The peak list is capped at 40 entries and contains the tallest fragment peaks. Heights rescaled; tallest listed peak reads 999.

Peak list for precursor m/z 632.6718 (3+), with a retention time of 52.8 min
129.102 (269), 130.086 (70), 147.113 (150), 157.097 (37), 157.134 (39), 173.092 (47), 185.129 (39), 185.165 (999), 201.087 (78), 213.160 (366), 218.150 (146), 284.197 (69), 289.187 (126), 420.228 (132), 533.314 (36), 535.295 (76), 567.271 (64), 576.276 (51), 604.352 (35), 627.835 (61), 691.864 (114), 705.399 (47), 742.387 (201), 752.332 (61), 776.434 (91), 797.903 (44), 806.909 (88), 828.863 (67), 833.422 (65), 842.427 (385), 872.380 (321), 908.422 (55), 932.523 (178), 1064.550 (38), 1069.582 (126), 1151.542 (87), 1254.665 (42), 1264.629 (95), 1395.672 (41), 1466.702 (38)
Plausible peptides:
  VIAETGAGQHGVATAIMAAK 99%
Molecular formula: C81H138N24O26S
Monoisotopic mass: 1894.9935 Da
Error: +0.0 ppm
From protein: Tryptophan synthase beta chain (trpB, A0A857DIZ4)
Residues: 113-132
Taxon: Dehalobacter restrictus
Labelled peaks: 147.113 (y1) | 218.150 (y2) | 289.187 (y3) | 420.228 (y4) | 533.314 (y5) | 604.352 (y6) | 705.399 (y7) | 776.434 (y8) | 932.523 (y10) | 1069.582 (y11) | 535.295 (y11^2) | 1254.665 (y13) | 627.835 (y13^2) | 691.864 (y15^2) | 742.387 (y16^2) | 806.909 (y17^2) | 842.427 (y18^2) | 213.160 (b2) | 284.197 (b3) | 129.102 (y1-18) | 130.086 (y1-17) | 797.903 (y17-18^2) | 833.422 (y18-18^2) | 185.165 (a2) | 157.097 (int GV) | 157.134 (int IA-28) | 173.092 (int AT) | 185.129 (int IA) | 201.087 (int AE)

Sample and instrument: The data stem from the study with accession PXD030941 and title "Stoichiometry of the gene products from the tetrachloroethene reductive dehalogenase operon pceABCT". This one is from Dehalobacter restrictus. Sonication lysis, ultracentrifugation into soluble and membrane fractions, RapiGest, reduction/alkylation, Trypsin/LysC digestion, C18 stage tip; nanoLC C18 150 min gradient on Orbitrap Exploris 480, DDA top10 HCD. Proteolysis: trypsin. Instrument used: Orbitrap Exploris 480. Fragmentation used: HCD.